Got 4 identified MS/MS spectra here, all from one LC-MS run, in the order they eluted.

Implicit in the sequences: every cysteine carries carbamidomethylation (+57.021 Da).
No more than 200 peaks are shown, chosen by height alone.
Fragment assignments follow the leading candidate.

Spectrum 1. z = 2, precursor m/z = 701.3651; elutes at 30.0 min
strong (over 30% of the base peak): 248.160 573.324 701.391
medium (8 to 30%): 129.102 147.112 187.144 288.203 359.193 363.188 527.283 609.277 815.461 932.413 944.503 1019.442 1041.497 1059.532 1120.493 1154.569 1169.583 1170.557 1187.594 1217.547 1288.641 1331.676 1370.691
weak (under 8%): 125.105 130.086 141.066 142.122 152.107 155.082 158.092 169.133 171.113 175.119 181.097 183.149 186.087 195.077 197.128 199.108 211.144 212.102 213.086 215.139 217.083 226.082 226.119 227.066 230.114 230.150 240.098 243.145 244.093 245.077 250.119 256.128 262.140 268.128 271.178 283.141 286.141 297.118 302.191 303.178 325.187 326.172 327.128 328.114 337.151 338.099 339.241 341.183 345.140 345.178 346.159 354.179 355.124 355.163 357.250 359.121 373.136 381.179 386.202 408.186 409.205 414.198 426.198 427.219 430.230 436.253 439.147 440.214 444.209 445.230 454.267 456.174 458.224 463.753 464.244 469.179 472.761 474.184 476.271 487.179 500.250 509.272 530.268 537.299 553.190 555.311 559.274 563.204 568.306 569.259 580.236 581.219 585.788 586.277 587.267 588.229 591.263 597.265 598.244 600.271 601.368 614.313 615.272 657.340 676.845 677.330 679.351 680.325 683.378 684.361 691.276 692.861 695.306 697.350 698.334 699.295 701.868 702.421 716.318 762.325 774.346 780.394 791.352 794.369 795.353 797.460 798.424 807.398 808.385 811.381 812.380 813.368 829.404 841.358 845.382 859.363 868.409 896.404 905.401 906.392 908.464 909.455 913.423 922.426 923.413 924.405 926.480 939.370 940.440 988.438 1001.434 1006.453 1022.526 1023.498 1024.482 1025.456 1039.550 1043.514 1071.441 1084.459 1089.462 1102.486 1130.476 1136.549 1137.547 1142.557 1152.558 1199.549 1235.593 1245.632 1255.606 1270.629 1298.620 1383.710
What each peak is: 129.102 -> y1-H2O; 130.086 -> y1-NH3; 147.112 -> y1; 183.149 -> int. PI-CO; 187.144 -> a2; 197.128 -> b2-H2O; 211.144 -> int. PI; 212.102 -> int. TQ-H2O; 215.139 -> b2; 217.083 -> int. DT; 227.066 -> int. DE-H2O; 230.114 -> int. TQ; 230.150 -> y2-H2O; 243.145 -> int. NK; 244.093 -> int. QD; 245.077 -> int. DE; 248.160 -> y2; 325.187 -> b3-H2O; 326.172 -> b3-NH3; 327.128 -> int. TQD-H2O; 339.241 -> int. KPI; 345.140 -> int. TQD; 345.178 -> y3-H2O; 346.159 -> y3-NH3; 355.124 -> int. QDE-H2O; 359.121 -> int. DEN; 363.188 -> y3; 373.136 -> int. QDE; 427.219 -> int. PIDT; 430.230 -> a4; 440.214 -> b4-H2O; 454.267 -> int. KPID; 458.224 -> b4; 463.753 -> y8-H2O++; 464.244 -> y8-NH3++; 472.761 -> y8++; 474.184 -> int. TQDE; 476.271 -> y4; 487.179 -> int. QDEN; 530.268 -> y9++; 555.311 -> y5-H2O; 559.274 -> a5; 569.259 -> b5-H2O; 573.324 -> y5; 585.788 -> y10-NH3++; 587.267 -> b5; 812.380 -> b7-NH3; 815.461 -> y7; 829.404 -> b7; 944.503 -> y8; 1039.550 -> b9; 1059.532 -> y9; 1136.549 -> b10-H2O; 1137.547 -> b10-NH3; 1154.569 -> b10; 1169.583 -> y10-H2O; 1170.557 -> y10-NH3; 1187.594 -> y10; 1255.606 -> b11; 1270.629 -> y11-H2O; 1288.641 -> y11
Matches:
  LTQDENKPIDTK (prob. 99%)

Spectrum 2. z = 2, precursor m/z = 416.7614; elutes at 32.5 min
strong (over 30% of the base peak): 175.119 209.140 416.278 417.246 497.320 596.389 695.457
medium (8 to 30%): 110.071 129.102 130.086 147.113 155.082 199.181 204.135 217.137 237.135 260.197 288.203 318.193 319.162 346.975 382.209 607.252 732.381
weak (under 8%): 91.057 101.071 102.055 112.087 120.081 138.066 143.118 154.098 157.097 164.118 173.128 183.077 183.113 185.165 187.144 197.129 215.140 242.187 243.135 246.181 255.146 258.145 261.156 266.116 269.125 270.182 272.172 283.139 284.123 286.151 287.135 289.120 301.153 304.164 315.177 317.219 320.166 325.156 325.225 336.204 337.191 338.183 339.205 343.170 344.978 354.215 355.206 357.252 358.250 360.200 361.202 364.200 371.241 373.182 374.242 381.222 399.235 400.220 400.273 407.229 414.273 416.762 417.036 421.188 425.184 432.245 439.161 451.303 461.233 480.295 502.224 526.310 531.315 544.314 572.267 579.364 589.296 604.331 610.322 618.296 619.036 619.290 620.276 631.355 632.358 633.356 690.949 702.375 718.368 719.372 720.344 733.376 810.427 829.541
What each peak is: 110.071 -> imm H; 112.087 -> imm R-NH3; 175.119 -> y1; 197.129 -> int. VP; 209.140 -> a2; 237.135 -> b2; 255.146 -> y2-NH3; 272.172 -> y2; 318.193 -> b3-H2O; 325.225 -> int. VPK; 336.204 -> b3; 416.762 -> p++; 480.295 -> y4-NH3; 497.320 -> y4; 579.364 -> y5-NH3; 596.389 -> y5; 695.457 -> y6
Matches:
  HVVPKPR (prob. 99%)

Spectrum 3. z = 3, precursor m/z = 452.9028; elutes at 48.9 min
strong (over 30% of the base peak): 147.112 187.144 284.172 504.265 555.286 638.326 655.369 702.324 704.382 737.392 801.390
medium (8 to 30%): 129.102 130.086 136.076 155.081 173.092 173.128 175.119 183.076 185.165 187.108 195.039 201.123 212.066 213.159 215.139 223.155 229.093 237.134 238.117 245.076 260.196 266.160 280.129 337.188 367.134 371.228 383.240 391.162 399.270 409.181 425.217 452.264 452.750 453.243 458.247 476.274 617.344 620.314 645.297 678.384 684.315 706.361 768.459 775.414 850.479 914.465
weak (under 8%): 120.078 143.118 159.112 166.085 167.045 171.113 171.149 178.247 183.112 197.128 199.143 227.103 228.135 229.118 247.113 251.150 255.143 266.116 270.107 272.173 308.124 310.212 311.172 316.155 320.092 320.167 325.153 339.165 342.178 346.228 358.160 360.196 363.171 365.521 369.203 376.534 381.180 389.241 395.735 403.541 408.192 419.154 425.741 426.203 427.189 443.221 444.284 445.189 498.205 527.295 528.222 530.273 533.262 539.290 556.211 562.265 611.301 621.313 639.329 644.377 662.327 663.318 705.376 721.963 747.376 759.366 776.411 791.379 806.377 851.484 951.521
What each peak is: 129.102 -> y1-H2O; 130.086 -> y1-NH3; 147.112 -> y1; 212.066 -> b2-NH3; 229.093 -> b2; 266.160 -> y2-H2O; 284.172 -> y2; 320.092 -> int. M(ox)GD; 325.153 -> b3-NH3; 342.178 -> b3; 360.196 -> int. IVM(ox); 383.240 -> y3; 409.181 -> int. GDVH; 425.217 -> b4-H2O; 426.203 -> b4-NH3; 443.221 -> b4; 555.286 -> y5; 638.326 -> y6-CH4SO; 639.329 -> y6-CH4SO iso1; 655.369 -> b6; 684.315 -> y6-H2O; 702.324 -> y6; 737.392 -> y7-CH4SO; 801.390 -> y7; 850.479 -> y8-CH4SO; 851.484 -> y8-CH4SO iso1; 914.465 -> y8; 951.521 -> y9-CH4SO
Matches:
  NNLTIVM(ox)GDVHK (prob. 99%)

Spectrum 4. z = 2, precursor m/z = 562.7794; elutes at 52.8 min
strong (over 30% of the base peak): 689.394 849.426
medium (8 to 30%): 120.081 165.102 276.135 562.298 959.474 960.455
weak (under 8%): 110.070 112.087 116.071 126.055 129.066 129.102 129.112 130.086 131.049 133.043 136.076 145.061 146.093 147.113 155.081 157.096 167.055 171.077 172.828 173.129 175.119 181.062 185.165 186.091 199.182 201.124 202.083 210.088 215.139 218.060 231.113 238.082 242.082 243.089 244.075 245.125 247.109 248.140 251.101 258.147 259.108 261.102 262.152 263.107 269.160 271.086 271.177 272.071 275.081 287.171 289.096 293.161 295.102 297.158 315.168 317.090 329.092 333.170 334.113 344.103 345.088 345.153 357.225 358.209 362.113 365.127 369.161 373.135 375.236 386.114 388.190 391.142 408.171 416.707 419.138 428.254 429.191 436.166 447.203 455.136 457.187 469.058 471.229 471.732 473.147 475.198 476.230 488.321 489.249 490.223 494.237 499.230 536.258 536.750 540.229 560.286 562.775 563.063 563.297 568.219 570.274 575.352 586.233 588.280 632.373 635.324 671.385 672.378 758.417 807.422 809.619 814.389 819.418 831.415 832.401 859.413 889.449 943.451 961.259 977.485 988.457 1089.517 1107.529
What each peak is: 112.087 -> imm R-NH3; 120.081 -> imm F; 129.112 -> imm R; 133.043 -> imm C(cam); 145.061 -> int. GS; 173.129 -> int. SI-CO; 175.119 -> y1; 201.124 -> int. SI; 202.083 -> int. GGS; 218.060 -> int. CG; 245.125 -> y2-NH3; 248.140 -> a2; 258.147 -> int. GSI; 259.108 -> b2-NH3; 261.102 -> int. QC-CO; 262.152 -> y2; 275.081 -> int. CGG; 276.135 -> b2; 289.096 -> int. QC; 315.168 -> int. GGSI; 357.225 -> y3-H2O; 358.209 -> y3-NH3; 362.113 -> int. CGGS; 375.236 -> y3; 408.171 -> a3; 416.707 -> y8-NH3++; 419.138 -> b3-NH3; 436.166 -> b3; 488.321 -> y4; 489.249 -> y9++; 575.352 -> y5; 632.373 -> y6; 671.385 -> y7-H2O; 689.394 -> y7; 831.415 -> y8-H2O; 832.401 -> y8-NH3; 849.426 -> y8; 959.474 -> y9-H2O; 960.455 -> y9-NH3; 977.485 -> y9
Matches:
  FQCGGSIISR (prob. 99%)

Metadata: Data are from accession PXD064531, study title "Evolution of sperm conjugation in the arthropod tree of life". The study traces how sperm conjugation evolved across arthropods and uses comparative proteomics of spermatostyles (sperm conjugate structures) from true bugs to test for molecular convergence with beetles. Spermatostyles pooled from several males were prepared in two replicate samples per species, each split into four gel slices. Experimental condition: organism: Cuerna striata; material: spermatostyles (pooled from several males); extract: SDS-PAGE gel slice, in-gel tryptic digest; fraction: gel slice 3. Proteins were cut into peptides with trypsin. Measurements were performed with Orbitrap Fusion Lumos as the instrument.